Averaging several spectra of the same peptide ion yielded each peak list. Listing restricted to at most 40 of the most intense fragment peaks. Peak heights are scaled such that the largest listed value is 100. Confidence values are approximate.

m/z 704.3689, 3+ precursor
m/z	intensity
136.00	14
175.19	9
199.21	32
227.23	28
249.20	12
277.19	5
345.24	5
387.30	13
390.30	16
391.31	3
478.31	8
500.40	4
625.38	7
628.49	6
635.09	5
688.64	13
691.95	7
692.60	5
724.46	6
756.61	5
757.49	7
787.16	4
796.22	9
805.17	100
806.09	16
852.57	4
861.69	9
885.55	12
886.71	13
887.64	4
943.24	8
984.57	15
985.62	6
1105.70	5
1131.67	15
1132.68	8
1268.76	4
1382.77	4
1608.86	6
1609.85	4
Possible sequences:
* IIYIPEGGHFVQEQLPDR [secure]
Mods: none | Chemical formula: C97H147N25O28 | Matched intensity: 77%
Labelled peaks:
- y1, 175.19
- y3, 387.30
- y4, 500.40
- y5, 628.49
- y6, 757.49
- y7, 885.55
- y8, 984.57
- y9, 1131.67
- y10, 1268.76
- y10^2+, 635.09
- y12, 1382.77
- y12^2+, 691.95
- y13^2+, 756.61
- y14, 1608.86
- y14^2+, 805.17
- y15^2+, 861.69
- y16^2+, 943.24
- b2, 227.23
- b3, 390.30
- y14-H2O^2+, 796.22
- y15-H2O^2+, 852.57
- a2, 199.21
- imm(Y), 136.00
- b3 M+1, 391.31
- y8 M+1, 985.62
- y9 M+1, 1132.68
- y14 M+1, 1609.85

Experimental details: Sample organism: Zea mays. For these spectra the fragmentation method was HCD. Low-resolution MS/MS; allow 0.5 m/z on fragment masses.